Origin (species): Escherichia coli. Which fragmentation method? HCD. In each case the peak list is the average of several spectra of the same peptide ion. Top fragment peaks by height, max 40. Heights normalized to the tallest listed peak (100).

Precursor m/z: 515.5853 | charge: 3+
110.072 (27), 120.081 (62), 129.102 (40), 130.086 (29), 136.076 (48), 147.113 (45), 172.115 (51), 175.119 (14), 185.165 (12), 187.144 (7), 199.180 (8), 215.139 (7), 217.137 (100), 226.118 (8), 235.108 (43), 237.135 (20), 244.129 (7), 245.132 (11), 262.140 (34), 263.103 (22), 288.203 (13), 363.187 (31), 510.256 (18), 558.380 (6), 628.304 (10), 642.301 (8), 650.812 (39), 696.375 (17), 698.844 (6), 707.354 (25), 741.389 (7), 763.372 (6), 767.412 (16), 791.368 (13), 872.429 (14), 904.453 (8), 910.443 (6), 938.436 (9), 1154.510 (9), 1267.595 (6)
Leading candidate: MIIRDENYFTDK
Assignment confidence: near certain
PTMs: none | Calculated monoisotopic mass: 1543.7341 Da | Matched intensity: 59% | Source protein: Tellurite methyltransferase (tehB, P25397) | Position in protein: 1-12 | Residues the ladder does not order: I3-N7
Assignments: y1 at 147.113, y2 at 262.140, y3 at 363.187, y4 at 510.256, y10(2+) at 650.812, y11(2+) at 707.354, b2 at 245.132, b7 at 872.429, y1-H2O at 129.102, y1-NH3 at 130.086, y2-H2O at 244.129, y11-NH3(2+) at 698.844, a2 at 217.137, imm(F) at 120.081, imm(Y) at 136.076